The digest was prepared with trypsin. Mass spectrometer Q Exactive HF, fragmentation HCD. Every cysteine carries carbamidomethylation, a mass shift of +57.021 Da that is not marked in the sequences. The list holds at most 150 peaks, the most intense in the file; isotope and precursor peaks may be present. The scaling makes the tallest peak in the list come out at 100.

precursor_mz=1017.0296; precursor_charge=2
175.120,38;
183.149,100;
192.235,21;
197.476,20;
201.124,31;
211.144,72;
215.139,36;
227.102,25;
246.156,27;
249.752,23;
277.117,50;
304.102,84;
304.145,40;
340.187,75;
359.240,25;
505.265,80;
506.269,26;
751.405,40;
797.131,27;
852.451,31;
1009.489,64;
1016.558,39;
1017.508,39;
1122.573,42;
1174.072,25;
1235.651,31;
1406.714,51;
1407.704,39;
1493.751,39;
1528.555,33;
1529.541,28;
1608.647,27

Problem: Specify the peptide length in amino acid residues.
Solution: Residue count: 18.

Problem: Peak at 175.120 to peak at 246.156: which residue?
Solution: With a residue mass of 71.037, alanine (A) matches the gap of 71.036.

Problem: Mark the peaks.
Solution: 175.12 = y1 +R, 246.16 = y2 +A, 359.24 = y3 +L, 751.41 = y6 +YTQ, 1009.49 = y8 +EE, 1122.57 = y9 +L, 1235.65 = y10 +L, 1406.71 = y12 +GN, 1493.75 = y13 +S, 852.45 = y15++ +PL, 201.12 = b2 +LS, 340.19 = internal EPL

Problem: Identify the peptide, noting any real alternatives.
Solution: LSEPLSGNLLEEYTQLAR
Posterior probability: 99%
Other contenders: none in contention

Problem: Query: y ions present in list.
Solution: y1, y2, y3, y6, y8, y9, y10, y12, y13 and y15.

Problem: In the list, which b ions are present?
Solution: b2.

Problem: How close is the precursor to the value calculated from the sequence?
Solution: The calculated m/z equals 1017.0311; accordingly, the error equals -1.5 ppm.

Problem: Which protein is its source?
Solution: Deaminated glutathione amidase (NIT1, Q32LH4), residues 102 to 119.